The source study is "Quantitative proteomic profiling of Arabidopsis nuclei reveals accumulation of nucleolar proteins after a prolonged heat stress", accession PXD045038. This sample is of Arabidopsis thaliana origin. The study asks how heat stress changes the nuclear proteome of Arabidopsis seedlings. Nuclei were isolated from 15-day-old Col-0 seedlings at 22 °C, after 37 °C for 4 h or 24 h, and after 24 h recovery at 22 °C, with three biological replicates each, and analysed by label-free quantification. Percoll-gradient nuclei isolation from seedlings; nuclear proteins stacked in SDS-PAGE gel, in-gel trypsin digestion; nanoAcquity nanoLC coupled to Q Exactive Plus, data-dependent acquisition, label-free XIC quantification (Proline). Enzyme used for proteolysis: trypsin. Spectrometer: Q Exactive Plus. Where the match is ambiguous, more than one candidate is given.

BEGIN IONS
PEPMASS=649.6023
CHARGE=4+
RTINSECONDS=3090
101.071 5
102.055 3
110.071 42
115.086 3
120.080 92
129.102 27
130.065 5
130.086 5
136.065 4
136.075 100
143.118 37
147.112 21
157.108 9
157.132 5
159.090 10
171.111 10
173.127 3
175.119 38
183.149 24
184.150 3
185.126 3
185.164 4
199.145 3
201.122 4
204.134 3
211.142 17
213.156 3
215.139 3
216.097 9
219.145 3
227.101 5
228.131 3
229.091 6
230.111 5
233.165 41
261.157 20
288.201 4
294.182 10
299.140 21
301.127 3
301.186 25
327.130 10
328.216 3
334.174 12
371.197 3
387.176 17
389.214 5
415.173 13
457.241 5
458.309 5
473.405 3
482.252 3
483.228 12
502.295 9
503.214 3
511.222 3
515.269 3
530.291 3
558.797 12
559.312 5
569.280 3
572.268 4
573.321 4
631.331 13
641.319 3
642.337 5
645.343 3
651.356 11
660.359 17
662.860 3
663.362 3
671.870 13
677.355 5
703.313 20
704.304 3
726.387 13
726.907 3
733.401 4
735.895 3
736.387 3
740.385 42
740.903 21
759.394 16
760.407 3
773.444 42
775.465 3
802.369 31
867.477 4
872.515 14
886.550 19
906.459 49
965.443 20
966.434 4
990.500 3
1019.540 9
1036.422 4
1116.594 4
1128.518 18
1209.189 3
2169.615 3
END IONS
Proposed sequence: RPYMLRPDIISHPLFQELVDR, high, 99%
Modified residues: none | Intensity explained: 39% | Organism: Arabidopsis thaliana | Observed mass: 2594.380 Da
Marked peaks: 136.075 (imm(Y)) | 120.080 (imm(F)) | 906.459 (y7+) | 110.071 (imm(H)) | 740.385 (b12++) | 175.119 (y1+) | 759.394 (y6+) | 671.870 (b11++) | 631.331 (y5+) | 558.797 (y9++) | 502.295 (y4+) | 1019.540 (y8+) | 157.108 (y1-H2O+) | 101.071 (imm(Q)) | 389.214 (y3+) | 1116.594 (y9+) | 645.343 (precursor-NH3++++) | 102.055 (imm(E)) | 515.269 (b8++) | 663.362 (b11-NH3++) | 662.860 (b11-H2O++) | 371.197 (y3-H2O+) | 736.387 (b18+++)
Likely co-fragmented peptide: GIYYVMDYFK, charge 2, m/z 649.81; its peaks: 147.112 (y1+) | 171.111 (b2+) | 334.174 (b3+) | 457.241 (y3+) | 572.268 (y4+) | 802.369 (y6+)